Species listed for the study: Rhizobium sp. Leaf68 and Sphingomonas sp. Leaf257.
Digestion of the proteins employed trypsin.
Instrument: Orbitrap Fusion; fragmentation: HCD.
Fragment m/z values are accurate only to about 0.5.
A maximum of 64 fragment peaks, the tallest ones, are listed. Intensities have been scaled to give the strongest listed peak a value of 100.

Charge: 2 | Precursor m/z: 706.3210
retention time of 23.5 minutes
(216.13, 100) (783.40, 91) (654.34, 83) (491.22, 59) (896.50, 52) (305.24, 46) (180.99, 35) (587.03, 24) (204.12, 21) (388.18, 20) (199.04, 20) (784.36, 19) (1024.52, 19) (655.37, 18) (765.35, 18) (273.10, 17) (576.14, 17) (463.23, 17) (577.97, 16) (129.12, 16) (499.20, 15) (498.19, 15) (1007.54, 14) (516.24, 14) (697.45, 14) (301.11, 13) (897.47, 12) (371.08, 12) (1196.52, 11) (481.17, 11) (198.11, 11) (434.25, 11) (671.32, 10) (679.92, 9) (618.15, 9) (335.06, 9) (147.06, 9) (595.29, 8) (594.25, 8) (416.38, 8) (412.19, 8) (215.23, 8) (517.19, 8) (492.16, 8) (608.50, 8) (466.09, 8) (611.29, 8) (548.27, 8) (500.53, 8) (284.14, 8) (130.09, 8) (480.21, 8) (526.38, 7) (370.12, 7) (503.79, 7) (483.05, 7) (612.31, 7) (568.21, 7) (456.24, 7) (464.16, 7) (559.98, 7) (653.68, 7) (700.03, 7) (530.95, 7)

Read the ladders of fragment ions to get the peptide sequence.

In neutral form, the 2+ precursor at m/z 706.3210 has a mass of 1410.627 Da.

y series from the C-terminal end, starting value H2O + H+ (19.018):
y1 147.06: +128.04 = K/Q
y2 204.12: +57.06 = G
y3 305.24: +101.12 = T
y4 434.25: +129.01 = E
y5 491.22: +56.97 = G
y6 654.34: +163.12 = Y
y7 783.40: +129.06 = E
y8 896.50: +113.10 = L/I
y9 1024.52: +128.02 = K/Q
y11 1196.52: +172.00 = a gap (could be A + T, or D + G, in either order)
Last y ion to MH+: 215.11 = a gap (could be K/Q + S, or N + T, in either order)

The b series is read from the N-terminus and starts from a proton (1.007):
b2 216.13: +215.12 = a gap (could be K/Q + S, or N + T, in either order)
b3 273.10: +56.97 = G
b4 388.18: +115.08 = D
b5 516.24: +128.06 = K/Q

From these steps alone: [gap 215.12]GD(K/Q)LEYGETG(K/Q). Each L may be isoleucine.

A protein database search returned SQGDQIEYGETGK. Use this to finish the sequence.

SQ weighs 215.091, for the gap of 215.12.
Total: 1410.626 Da calculated, 1410.627 Da from the precursor.

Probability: 99%
Identified fragments: 147.06: y1, 204.12: y2, 305.24: y3, 434.25: y4, 491.22: y5, 654.34: y6, 783.40: y7, 896.50: y8, 1024.52: y9, 1196.52: y11, 216.13: b2, 273.10: b3, 388.18: b4, 516.24: b5, 129.12: y1-H2O, 765.35: y7-H2O, 1007.54: y9-NH3, 503.79: y9-H2O^2, 198.11: b2-H2O, 199.04: b2-NH3, 370.12: b4-H2O, 371.08: b4-NH3, 498.19: b5-H2O, 499.20: b5-NH3, 611.29: b6-H2O, 697.45: precursor-H2O^2, 492.16: y5+i, 655.37: y6+i, 784.36: y7+i, 897.47: y8+i